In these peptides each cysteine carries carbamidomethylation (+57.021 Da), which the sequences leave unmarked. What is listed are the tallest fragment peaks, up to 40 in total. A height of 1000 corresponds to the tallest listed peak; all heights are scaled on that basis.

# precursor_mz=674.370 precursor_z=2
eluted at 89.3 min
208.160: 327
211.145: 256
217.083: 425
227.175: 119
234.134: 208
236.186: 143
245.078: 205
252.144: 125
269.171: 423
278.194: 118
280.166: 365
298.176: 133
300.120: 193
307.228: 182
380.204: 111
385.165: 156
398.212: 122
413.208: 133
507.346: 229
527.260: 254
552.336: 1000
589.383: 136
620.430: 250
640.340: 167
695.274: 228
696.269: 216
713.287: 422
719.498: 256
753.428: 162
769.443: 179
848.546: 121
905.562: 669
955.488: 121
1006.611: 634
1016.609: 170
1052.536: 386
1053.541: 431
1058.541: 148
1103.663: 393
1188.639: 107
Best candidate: DEPTGEVLSLVGK(+4) (confidence 0.99)
Elemental formula: C58H94[2H]4N14O22
Calculated monoisotopic mass: 1346.7231 Da
Intensity explained: 45%
Bond coverage: 9 of 12
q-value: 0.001
Protein's organism: Homo sapiens
Precursor neutral mass: 1346.725 Da
Residues whose order the peaks leave open: D1-E2, S9-L10, G12-K13
Peak annotations: 208.160 is y2, 217.083 is a2, 245.078 is b2, 307.228 is y3, 507.346 is y5, 552.336 is y11++, 620.430 is y6, 719.498 is y7, 848.546 is y8, 905.562 is y9, 1006.611 is y10, 1103.663 is y11

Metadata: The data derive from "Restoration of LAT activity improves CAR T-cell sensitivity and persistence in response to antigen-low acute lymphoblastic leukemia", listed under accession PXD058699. Species of origin: Homo sapiens. The proteins were cleaved with trypsin. Measured on Q Exactive HF-X (HCD).